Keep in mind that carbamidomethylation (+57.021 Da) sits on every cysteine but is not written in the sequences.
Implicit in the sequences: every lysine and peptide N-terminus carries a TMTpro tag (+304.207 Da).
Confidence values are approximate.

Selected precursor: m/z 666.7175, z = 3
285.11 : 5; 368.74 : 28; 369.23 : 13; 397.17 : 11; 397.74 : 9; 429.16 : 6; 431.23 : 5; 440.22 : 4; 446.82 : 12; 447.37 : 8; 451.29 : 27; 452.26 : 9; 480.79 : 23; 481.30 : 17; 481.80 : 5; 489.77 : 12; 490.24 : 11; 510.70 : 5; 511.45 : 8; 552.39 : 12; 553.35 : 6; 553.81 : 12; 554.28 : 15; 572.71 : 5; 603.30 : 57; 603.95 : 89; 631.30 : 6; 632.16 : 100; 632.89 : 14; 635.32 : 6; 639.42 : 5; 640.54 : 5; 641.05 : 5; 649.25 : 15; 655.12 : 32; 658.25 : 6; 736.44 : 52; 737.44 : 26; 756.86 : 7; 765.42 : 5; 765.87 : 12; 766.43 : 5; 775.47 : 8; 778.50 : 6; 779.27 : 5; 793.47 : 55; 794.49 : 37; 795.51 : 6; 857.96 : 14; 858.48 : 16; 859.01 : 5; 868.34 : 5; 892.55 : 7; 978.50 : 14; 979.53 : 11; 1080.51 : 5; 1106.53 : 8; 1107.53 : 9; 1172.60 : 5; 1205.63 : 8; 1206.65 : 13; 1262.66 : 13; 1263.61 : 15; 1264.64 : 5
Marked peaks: 368.74: y(4)++; 397.17: y(5)++; 446.82: y(6)++; 451.29: y(1)+; 452.26: y(1)+ isotope; 480.79: b(7)-H2O++; 489.77: b(7)++; 510.70: y(7)++; 552.39: y(2)+; 553.35: y(2)+ isotope; 554.28: b(8)++; 603.30: b(9)++; 632.16: b(10)++; 639.42: y(3)+; 736.44: y(4)+; 737.44: y(4)+ isotope; 765.42: b(13)-H2O++; 775.47: y(5)-H2O+; 778.50: b(5)+; 793.47: y(5)+; 892.55: y(6)+; 978.50: b(7)+; 979.53: b(7)+ isotope; 1106.53: b(8)+; 1205.63: b(9)+; 1262.66: b(10)+
Ranking:
  DGSTITVQVGPSTK - 99%
PTMs: only the fixed ones
Formula: C74[13C]14H150N18[15N]4O29
Calculated monoisotopic mass: 1997.1290 Da
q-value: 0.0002
Protein match: Putative secreted protease (KY5_3060c, A0A291Q939)
Position in protein: 790-803
Measured neutral mass: 1997.131 Da

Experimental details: The origin of the sample is Streptomyces formicae. Sample conditions: material: whole-cell biomass; medium: SFM agar; time: 5 days growth. The digestion used trypsin. Run on Orbitrap Eclipse, fragmented with CID. Low-resolution MS/MS; allow 0.5 m/z on fragment masses.